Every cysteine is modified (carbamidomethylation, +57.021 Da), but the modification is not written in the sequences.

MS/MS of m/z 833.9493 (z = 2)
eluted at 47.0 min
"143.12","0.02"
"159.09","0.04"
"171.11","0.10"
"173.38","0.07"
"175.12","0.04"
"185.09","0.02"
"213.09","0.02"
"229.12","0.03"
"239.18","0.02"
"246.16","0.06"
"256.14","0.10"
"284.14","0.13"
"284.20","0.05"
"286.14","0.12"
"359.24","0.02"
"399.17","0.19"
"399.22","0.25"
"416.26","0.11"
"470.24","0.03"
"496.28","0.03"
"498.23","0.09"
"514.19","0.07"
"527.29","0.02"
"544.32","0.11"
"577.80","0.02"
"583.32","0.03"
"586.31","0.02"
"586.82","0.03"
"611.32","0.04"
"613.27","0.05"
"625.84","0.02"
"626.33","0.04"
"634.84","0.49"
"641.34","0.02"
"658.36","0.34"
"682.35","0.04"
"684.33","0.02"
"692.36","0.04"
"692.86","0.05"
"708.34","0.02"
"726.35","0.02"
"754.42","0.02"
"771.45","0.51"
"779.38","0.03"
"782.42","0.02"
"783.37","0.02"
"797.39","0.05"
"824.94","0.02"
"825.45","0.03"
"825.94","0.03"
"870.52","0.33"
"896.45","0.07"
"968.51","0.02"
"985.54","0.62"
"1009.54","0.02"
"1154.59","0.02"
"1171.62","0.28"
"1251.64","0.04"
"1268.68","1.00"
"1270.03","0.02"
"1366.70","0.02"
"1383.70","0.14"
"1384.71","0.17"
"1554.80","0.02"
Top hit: LGLDPWDVLNQGLAR
Chance of being right: 99%
Modifications: none; Elemental formula: C75H119N21O22; Calculated mass: 1665.8839 Da; Precursor error: +0.1 ppm; Explained intensity: 94%; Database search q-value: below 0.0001; From protein: BCR, YitT family (FEAC_20090, A0A0D8FTM2); Neutral mass: 1665.884 Da
Labelled peaks:
- 143.12: a2
- 159.09: imm W
- 171.11: b2
- 175.12: y1
- 185.09: int(DP-CO)
- 213.09: int(DP)
- 229.12: int(LD)
- 246.16: y2
- 256.14: int(PW-CO)
- 284.14: int(PW)
- 284.20: b3
- 286.14: int(GLD)
- 359.24: y3
- 399.17: int(DPW)
- 399.22: b4
- 416.26: y4
- 496.28: b5
- 498.23: int(PWDV)
- 514.19: int(DPWD)
- 527.29: y5-NH3
- 544.32: y5
- 577.80: y10-NH3 2+
- 586.31: y10 2+
- 611.32: int(PWDVL)
- 625.84: y11-H2O 2+
- 626.33: y11-NH3 2+
- 634.84: y11 2+
- 641.34: y6-NH3
- 658.36: y6
- 682.35: b6
- 692.36: y12 2+
- 692.86: y12 2+ iso1
- 754.42: y7-NH3
- 771.45: y7
- 797.39: b7
- 824.94: precursor-H2O 2+
- 825.45: precursor-H2O 2+ iso1
- 825.94: precursor-H2O 2+ iso2
- 870.52: y8
- 896.45: b8
- 968.51: y9-NH3
- 985.54: y9
- 1009.54: b9
- 1154.59: y10-NH3
- 1171.62: y10
- 1251.64: b11
- 1268.68: y11
- 1383.70: y12
- 1384.71: y12 iso1

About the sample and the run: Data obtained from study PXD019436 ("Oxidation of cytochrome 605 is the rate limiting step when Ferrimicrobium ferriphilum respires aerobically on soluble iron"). Sample species: Ferrimicrobium acidiphilum DSM 19497. Conditions of this sample: strain: DSM 19497; material: cells. Enzyme: trypsin. Instrument = Orbitrap Fusion; fragmentation = HCD.